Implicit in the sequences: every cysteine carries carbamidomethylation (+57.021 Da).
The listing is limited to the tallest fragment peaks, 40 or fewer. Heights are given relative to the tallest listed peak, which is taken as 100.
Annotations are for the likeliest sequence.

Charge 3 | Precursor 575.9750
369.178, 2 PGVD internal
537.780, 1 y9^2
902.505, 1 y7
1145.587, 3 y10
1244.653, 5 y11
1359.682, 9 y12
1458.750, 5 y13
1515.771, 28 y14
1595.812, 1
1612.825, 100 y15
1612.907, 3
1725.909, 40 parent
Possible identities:
1. IPGVDVAGDRETVLER (almost certain)
Elemental formula: C73H124N22O26
Calculated monoisotopic mass: 1724.9057 Da
Precursor error: -1.5 ppm
Explained intensity: 98%
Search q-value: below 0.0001
Protein: Laccase domain-containing protein (Amuc_1498, B2UL47)
Protein's organism: Akkermansia muciniphila
Residues whose order the peaks leave open: G8-D9, R10-R16

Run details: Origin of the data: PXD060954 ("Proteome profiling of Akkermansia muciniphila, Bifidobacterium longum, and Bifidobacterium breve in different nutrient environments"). The sample derives from Akkermansia muciniphila ATCC BAA-835. The protein sample was treated with trypsin for digestion. Spectra from timsTOF Pro.